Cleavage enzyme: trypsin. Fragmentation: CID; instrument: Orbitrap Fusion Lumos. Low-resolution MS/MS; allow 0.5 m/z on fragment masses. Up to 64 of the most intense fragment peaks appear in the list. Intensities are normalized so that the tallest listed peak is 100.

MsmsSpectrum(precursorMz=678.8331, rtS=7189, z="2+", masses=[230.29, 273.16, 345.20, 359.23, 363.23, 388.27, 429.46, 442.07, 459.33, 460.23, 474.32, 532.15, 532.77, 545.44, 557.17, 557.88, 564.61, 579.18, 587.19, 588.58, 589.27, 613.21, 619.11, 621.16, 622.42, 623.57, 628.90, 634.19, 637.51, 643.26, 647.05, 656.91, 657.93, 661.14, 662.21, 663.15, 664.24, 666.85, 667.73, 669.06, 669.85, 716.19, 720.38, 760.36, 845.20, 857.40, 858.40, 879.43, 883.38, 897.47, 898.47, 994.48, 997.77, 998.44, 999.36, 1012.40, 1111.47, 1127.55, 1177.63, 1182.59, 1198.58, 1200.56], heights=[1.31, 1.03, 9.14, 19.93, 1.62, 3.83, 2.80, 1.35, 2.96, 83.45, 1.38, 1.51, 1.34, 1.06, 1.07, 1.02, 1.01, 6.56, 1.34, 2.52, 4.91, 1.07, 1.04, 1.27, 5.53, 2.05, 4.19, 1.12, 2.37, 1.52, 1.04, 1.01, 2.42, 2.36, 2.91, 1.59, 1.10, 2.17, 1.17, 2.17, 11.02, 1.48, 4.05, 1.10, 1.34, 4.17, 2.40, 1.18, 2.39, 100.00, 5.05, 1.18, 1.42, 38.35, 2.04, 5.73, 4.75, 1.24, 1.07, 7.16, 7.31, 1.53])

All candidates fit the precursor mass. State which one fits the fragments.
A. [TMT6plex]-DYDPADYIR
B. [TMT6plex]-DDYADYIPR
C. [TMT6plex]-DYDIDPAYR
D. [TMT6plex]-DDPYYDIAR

The answer is D, [TMT6plex]-DDPYYDIAR. Matched b and y ions per candidate: 6 for A, 7 for B, 5 for C and 13 for D.

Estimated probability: 0.99
Fragment matches: 897.47 y7 | 460.23 b2 | 998.44 b6 | 359.23 y3 | 669.85 prec-18^2 | 345.20 b1 | 1182.59 b8 | 1012.40 y8 | 898.47 y7 M+1 | 1111.47 b7 | 720.38 b4 | 883.38 b5 | 999.36 b6 M+1